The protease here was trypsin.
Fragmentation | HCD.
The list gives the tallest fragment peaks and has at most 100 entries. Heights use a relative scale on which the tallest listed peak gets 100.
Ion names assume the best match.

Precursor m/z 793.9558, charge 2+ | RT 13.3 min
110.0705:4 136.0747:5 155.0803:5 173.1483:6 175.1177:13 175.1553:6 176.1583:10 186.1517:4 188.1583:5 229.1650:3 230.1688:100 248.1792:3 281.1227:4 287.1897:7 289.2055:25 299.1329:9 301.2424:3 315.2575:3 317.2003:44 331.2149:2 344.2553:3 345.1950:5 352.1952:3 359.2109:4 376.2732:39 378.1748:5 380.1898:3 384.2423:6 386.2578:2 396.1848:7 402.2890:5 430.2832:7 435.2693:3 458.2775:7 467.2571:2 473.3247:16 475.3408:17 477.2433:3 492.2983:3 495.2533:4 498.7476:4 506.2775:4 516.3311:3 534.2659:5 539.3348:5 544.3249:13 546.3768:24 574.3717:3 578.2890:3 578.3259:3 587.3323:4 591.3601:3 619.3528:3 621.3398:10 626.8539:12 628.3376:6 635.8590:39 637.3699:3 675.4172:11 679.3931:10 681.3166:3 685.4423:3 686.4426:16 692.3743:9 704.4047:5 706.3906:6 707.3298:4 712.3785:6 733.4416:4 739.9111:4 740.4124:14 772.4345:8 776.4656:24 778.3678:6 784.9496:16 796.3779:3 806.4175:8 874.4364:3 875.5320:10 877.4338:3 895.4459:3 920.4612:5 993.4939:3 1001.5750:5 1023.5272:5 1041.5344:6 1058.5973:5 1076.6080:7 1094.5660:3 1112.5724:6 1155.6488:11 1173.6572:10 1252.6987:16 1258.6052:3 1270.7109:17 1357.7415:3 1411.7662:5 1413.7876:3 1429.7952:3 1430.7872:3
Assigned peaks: none made
Putative IDs: unknown
Measured neutral mass: 1585.897 Da